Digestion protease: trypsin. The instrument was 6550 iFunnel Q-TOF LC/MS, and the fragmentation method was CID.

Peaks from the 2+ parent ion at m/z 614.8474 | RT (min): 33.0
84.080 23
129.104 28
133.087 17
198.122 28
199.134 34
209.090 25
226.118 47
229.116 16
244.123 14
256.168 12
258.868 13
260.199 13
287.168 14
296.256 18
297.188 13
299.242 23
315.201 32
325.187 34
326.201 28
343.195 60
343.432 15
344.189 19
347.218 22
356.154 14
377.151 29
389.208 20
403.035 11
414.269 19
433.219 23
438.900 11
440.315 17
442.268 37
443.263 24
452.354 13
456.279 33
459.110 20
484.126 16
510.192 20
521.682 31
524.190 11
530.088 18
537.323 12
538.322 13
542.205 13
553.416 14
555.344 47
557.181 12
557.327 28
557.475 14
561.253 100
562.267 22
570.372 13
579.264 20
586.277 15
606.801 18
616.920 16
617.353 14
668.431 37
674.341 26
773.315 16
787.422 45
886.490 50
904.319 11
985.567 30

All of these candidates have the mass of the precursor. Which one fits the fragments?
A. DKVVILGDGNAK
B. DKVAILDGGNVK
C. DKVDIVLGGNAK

It is A, DKVVILGDGNAK.

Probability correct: 99%
Assignments: y4 = 389.208, y6 = 561.253, y7 = 674.341, y8 = 787.422, y9 = 886.490, y10 = 985.567, y11++ = 557.327, b2 = 244.123, b3 = 343.195, b4 = 442.268, b5 = 555.344, b6 = 668.431, b2-H2O = 226.118, b3-H2O = 325.187, b5-NH3 = 538.322, b6-NH3++ = 326.201, a3 = 315.201, a4 = 414.269, internal KVVI = 440.315, immonium K-NH3 = 84.080